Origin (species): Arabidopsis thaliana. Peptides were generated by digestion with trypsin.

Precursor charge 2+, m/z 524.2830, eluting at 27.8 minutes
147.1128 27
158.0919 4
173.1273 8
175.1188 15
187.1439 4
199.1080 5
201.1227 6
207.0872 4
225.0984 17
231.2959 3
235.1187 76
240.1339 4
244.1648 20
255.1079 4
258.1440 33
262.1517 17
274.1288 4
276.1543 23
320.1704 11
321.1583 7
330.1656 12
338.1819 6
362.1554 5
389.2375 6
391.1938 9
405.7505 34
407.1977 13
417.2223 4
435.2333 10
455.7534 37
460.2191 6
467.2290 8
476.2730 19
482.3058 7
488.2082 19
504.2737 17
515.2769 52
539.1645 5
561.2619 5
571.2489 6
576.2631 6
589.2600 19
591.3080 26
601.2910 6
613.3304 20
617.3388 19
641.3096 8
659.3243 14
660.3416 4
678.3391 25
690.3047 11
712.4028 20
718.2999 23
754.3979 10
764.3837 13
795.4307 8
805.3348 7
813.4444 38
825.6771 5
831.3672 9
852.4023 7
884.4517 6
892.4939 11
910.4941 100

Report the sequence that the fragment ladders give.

With a charge of 2+, the precursor at m/z 524.2830 amounts to 1046.551 Da as a neutral molecule.

y series, read from the C-terminus, beginning at water plus a proton (19.018):
y1 147.1128: +128.0950 = K
y2 276.1543: +129.0415 = E
y3 389.2375: +113.0832 = L/I
y4 476.2730: +87.0355 = S
y5 613.3304: +137.0574 = H
y6 712.4028: +99.0724 = V
y7 813.4444: +101.0416 = T
y8 910.4941: +97.0497 = P
Mass difference, last y ion to MH+: 137.06 = H

Reading the b ions from the N-terminus, with a proton (1.007) as the start:
b2 235.1187: +234.1114 = possibly A + Y, or F + S, or H + P
b4 435.2333: +200.1146 = possibly L/I + S, or T + V
b6 659.3243: +224.0910 = possibly H + S
(MH+ - H2O) less the final b ion: 370.22 = a stretch that the mass alone does not identify

The matched peptide is HPTVHSIEK, calculated mass 1046.551 Da. These steps cannot tell L from I.

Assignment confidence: confident, 99%
Peak labels:
147.11  y1
173.13  internal TV-CO
199.11  internal PT
201.12  internal TV
207.09  internal HS-H2O
225.10  internal HS
235.12  b2
258.14  y2-H2O
276.15  y2
320.17  internal TVH-H2O
321.16  b6-H2O^2
330.17  b6^2
338.18  internal TVH
389.24  y3
417.22  b4-H2O
435.23  b4
455.75  y8^2
476.27  y4
515.28  precursor-H2O^2
613.33  y5
641.31  b6-H2O
659.32  b6
712.40  y6
754.40  b7-H2O
795.43  y7-H2O
813.44  y7
892.49  y8-H2O
910.49  y8